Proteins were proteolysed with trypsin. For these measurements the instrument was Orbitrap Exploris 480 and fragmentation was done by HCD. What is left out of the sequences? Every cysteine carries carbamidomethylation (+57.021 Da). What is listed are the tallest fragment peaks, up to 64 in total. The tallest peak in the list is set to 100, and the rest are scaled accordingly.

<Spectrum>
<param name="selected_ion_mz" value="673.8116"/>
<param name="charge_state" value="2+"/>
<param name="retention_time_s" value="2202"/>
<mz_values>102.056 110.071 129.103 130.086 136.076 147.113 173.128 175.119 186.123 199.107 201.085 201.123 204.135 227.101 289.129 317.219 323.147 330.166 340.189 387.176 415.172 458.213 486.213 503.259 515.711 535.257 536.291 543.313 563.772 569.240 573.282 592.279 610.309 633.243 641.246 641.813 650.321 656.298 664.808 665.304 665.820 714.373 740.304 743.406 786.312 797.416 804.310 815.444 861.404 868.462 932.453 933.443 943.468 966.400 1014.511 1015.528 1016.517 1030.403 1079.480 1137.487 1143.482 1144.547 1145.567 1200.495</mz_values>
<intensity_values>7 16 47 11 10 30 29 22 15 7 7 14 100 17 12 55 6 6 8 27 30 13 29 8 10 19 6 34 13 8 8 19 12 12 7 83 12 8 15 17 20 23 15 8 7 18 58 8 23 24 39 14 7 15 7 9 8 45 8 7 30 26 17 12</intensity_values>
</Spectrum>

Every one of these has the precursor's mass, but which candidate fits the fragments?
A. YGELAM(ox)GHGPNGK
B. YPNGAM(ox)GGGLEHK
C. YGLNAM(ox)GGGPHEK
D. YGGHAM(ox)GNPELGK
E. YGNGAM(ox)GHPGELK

YGGHAM(ox)GNPELGK (D).

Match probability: 0.99
Peak assignments:
ion	m/z
y2	204.135
p-CH4SO^2	641.813
b8	804.310
y3	317.219
y1-H2O	129.103
b10	1030.403
y9	932.453
y5	543.313
y1	147.113
b4	415.172
b11	1143.482
b5	486.213
a4	387.176
y8	861.404
y7	714.373
y10^2	535.257
y12^2	592.279
y8-CH4SO	797.416
p-NH3^2	665.304
internal PE	227.101
immonium H	110.071
b10-CH4SO	966.400
p-H2O^2	664.808
y2-H2O	186.123
y9-NH3^2	458.213
y11^2	563.772
b12	1200.495
b6	633.243
y1-NH3	130.086
b10^2	515.711
immonium Y	136.076
y10-CH4SO^2	503.259
internal PEL	340.189
internal PE-CO	199.107
b8-H2O	786.312
immonium E	102.056
internal GGHA	323.147